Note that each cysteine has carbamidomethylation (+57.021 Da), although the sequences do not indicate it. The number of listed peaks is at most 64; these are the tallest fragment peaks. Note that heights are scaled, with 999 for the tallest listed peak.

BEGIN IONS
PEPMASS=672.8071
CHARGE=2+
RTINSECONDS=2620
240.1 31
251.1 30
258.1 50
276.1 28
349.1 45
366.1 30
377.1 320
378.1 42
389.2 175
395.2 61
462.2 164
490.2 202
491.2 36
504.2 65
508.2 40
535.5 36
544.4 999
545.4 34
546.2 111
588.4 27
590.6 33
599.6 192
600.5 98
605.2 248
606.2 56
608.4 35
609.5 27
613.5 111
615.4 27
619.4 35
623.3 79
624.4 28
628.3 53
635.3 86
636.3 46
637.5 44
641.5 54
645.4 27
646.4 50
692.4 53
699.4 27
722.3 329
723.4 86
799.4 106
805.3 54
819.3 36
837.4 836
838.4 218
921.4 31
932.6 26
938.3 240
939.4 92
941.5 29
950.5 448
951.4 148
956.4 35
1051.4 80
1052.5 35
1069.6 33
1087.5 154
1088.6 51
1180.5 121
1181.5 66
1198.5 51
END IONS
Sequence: EQHLDSMDLEK
Confidence in the match: 99%
Not ruled out: -
Mods: none
Formula: C55H89N15O22S
Precursor error: -2.3 ppm
Backbone bonds with an ion: 10 of 10
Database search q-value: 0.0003
Organism: Mesomycoplasma hyopneumoniae
Order taken from the database: none
Explained peaks: 240.1 = b2-H2O+, 258.1 = b2+, 276.1 = y2+, 377.1 = b3-H2O+, 389.2 = y3+, 395.2 = b3+, 490.2 = b4-H2O+, 504.2 = y4+, 508.2 = b4+, 544.4 = y9++, 605.2 = b5-H2O+, 608.4 = y10++, 623.3 = b5+, 624.4 = b5+ M+1, 635.3 = y5+, 636.3 = y5+ M+1, 692.4 = b6-H2O+, 722.3 = y6+, 723.4 = y6+ M+1, 819.3 = y7-H2O+, 837.4 = y7+, 838.4 = y7+ M+1, 938.3 = b8-H2O+, 950.5 = y8+, 951.4 = y8+ M+1, 956.4 = b8+, 1051.4 = b9-H2O+, 1087.5 = y9+, 1088.6 = y9+ M+1, 1180.5 = b10-H2O+, 1198.5 = b10+

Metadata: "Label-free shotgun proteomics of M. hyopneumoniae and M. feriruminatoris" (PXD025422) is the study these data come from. Species listed for the study: Mesomycoplasma hyopneumoniae 232 and Mycoplasma feriruminatoris. The digesting enzyme was trypsin. Acquired on LTQ Orbitrap Velos with CID. Fragment tolerance: 0.5 m/z.